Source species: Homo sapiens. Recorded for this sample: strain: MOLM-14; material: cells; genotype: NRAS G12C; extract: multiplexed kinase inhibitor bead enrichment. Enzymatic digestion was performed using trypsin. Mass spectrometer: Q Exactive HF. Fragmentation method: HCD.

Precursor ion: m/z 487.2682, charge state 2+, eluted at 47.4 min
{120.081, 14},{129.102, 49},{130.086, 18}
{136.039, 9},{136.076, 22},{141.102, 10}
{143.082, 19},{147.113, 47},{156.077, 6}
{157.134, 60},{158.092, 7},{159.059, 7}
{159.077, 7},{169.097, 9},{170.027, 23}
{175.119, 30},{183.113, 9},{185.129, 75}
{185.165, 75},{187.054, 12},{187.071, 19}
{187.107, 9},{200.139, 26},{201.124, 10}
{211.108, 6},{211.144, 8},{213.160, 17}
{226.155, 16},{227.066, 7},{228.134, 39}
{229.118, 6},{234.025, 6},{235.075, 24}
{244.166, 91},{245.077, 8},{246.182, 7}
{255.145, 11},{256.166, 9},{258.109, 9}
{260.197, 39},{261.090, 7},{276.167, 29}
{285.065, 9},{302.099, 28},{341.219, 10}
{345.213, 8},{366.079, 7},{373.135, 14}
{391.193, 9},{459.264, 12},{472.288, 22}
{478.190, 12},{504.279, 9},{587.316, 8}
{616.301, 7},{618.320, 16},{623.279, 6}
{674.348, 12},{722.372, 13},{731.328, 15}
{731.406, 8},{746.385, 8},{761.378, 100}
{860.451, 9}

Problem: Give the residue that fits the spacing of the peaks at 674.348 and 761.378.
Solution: A residue mass of 87.032, that of serine (S), matches the observed gap of 87.030.

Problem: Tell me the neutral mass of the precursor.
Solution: It is 972.522 Da, since (m/z − 1.00728) × 2 gives that value.

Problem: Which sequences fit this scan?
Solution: LVSSDLSPR
Posterior probability: 99%
Runners-up: none found

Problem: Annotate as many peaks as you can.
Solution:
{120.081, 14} [unknown],{129.102, 49} [unknown],{130.086, 18} [unknown]
{136.039, 9} [unknown],{136.076, 22} [unknown],{141.102, 10} [unknown]
{143.082, 19} [unknown],{147.113, 47} [unknown],{156.077, 6} [unknown]
{157.134, 60} [unknown],{158.092, 7} [y1-NH3],{159.059, 7} [unknown]
{159.077, 7} [unknown],{169.097, 9} [unknown],{170.027, 23} [unknown]
{175.119, 30} [y1],{183.113, 9} [unknown],{185.129, 75} [unknown]
{185.165, 75} [a2],{187.054, 12} [unknown],{187.071, 19} [unknown]
{187.107, 9} [unknown],{200.139, 26} [unknown],{201.124, 10} [unknown]
{211.108, 6} [unknown],{211.144, 8} [unknown],{213.160, 17} [b2]
{226.155, 16} [unknown],{227.066, 7} [unknown],{228.134, 39} [y4-NH3²⁺]
{229.118, 6} [unknown],{234.025, 6} [unknown],{235.075, 24} [unknown]
{244.166, 91} [unknown],{245.077, 8} [unknown],{246.182, 7} [unknown]
{255.145, 11} [y2-NH3],{256.166, 9} [unknown],{258.109, 9} [unknown]
{260.197, 39} [unknown],{261.090, 7} [unknown],{276.167, 29} [unknown]
{285.065, 9} [unknown],{302.099, 28} [unknown],{341.219, 10} [unknown]
{345.213, 8} [unknown],{366.079, 7} [unknown],{373.135, 14} [unknown]
{391.193, 9} [unknown],{459.264, 12} [unknown],{472.288, 22} [y4]
{478.190, 12} [unknown],{504.279, 9} [unknown],{587.316, 8} [y5]
{616.301, 7} [unknown],{618.320, 16} [unknown],{623.279, 6} [unknown]
{674.348, 12} [y6],{722.372, 13} [unknown],{731.328, 15} [unknown]
{731.406, 8} [unknown],{746.385, 8} [unknown],{761.378, 100} [y7]
{860.451, 9} [y8]

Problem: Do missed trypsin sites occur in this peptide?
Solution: Missed cleavages: none.

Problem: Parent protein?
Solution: Midasin (MDN1, Q9NU22), residues 258 to 266.

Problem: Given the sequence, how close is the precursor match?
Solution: -2.2 ppm, based on a calculated m/z of 487.2693.

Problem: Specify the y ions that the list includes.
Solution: y1, y4, y5, y6, y7 and y8.